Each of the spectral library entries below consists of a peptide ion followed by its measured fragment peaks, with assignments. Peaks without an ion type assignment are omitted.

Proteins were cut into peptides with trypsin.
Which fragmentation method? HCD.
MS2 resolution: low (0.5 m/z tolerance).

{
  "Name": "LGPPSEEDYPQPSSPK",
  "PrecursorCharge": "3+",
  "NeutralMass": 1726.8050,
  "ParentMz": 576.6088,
  "peak_list": [[136.12, 647, "Y immonium"], [171.11, 144, "b2"], [210.05, 461, "y4^2"], [226.14, 416, "y2-H2O"], [244.23, 250, "y2"], [331.23, 82, "y3"], [365.20, 69, "b4"], [370.67, 121, "y7^2"], [515.34, 999, "y5"], [516.33, 262, "y5 iso1"], [626.38, 115, "y6-NH3"], [740.50, 216, "y7"], [741.46, 97, "y7 iso1"], [825.43, 109, "b8"]]
}
Certainty: confident

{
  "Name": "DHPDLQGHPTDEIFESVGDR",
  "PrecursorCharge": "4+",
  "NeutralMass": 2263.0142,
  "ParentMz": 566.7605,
  "peak_list": [[175.12, 318, "y1"], [225.17, 180, "a2"], [233.12, 226, "b4^2"], [235.10, 148, "b2-H2O"], [253.12, 788, "b2"], [322.22, 102, "a3"], [330.21, 109, "y3-NH3"], [347.16, 202, "y3"], [437.23, 85, "a4"], [446.21, 157, "y4"], [533.38, 364, "y5"], [549.46, 999, "b10^2"], [607.35, 99, "b11^2"], [644.39, 99, "y6-H2O"], [662.34, 157, "y6"], [671.79, 165, "b12^2"], [728.29, 94, "b13^2"]]
}
Certainty: confident

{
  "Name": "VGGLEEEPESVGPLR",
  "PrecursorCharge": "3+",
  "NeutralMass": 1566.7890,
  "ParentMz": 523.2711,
  "peak_list": [[175.17, 204, "y1"], [214.16, 148, "b3"], [288.21, 68, "y2"], [368.26, 76, "y3-NH3"], [385.30, 191, "y3"], [442.33, 999, "y4"], [443.31, 287, "y4 iso1"], [456.29, 66, "b5"], [541.44, 259, "y5"], [542.35, 92, "y5 iso1"], [585.34, 60, "b6"], [628.44, 713, "y6"], [629.43, 292, "y6 iso1"], [714.37, 132, "b7"], [739.48, 142, "y7-H2O"], [757.54, 229, "y7"], [758.52, 82, "y7 iso1"], [854.57, 286, "y8"], [855.57, 146, "y8 iso1"]]
}
Certainty: confident